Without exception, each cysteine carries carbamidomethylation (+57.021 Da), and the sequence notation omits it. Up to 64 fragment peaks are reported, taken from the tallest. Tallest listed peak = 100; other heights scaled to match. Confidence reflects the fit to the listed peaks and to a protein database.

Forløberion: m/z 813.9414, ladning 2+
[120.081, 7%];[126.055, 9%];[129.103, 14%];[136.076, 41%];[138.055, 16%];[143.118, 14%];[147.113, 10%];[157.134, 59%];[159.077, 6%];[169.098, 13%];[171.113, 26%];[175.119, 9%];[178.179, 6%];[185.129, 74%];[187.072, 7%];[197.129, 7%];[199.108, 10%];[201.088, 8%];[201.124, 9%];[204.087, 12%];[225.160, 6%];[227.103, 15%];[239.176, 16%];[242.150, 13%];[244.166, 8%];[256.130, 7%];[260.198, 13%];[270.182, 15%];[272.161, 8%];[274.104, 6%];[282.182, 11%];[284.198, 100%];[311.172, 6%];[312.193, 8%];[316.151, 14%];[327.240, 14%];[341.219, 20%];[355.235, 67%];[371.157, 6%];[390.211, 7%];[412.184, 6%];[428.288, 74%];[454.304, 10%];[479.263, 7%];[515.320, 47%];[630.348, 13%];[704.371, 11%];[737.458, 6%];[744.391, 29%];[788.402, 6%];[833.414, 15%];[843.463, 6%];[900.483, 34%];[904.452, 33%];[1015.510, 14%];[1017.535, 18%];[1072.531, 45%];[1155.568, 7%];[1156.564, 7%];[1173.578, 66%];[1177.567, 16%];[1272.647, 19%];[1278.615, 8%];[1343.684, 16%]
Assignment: AIVAVTGDGVNDSPALK
Probability correct: 99%
Modified residues: none; Elemental formula: C70H119N19O25; Theoretical neutral mass: 1625.8625 Da; Error: +3.6 ppm; Explained intensity: 70%; Bonds covered: 14 of 16; Observed mass: 1625.868 Da
What each peak is:
- 129.103: y1-H2O
- 143.118: int VA-CO
- 147.113: y1
- 157.134: a2
- 159.077: int TG
- 169.098: int PA
- 171.113: int VA
- 185.129: b2
- 201.124: int VT
- 256.130: int SPA
- 260.198: y2
- 270.182: int VAV
- 272.161: int AVT
- 274.104: int TGD
- 282.182: int PAL
- 284.198: b3
- 327.240: a4
- 355.235: b4
- 371.157: int DSPA
- 428.288: y4
- 454.304: b5
- 515.320: y5
- 630.348: y6
- 744.391: y7
- 843.463: y8
- 900.483: y9
- 1015.510: y10
- 1072.531: y11
- 1155.568: y12-H2O
- 1156.564: y12-H2O iso1
- 1173.578: y12
- 1272.647: y13
- 1343.684: y14

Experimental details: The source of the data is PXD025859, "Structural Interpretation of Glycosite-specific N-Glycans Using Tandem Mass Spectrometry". Recorded for this sample: organism: Mus musculus; material: brain; treatment: sialidase. Proteins were cut into peptides with trypsin. Instrument used: Orbitrap Fusion Lumos. Fragmentation used: HCD.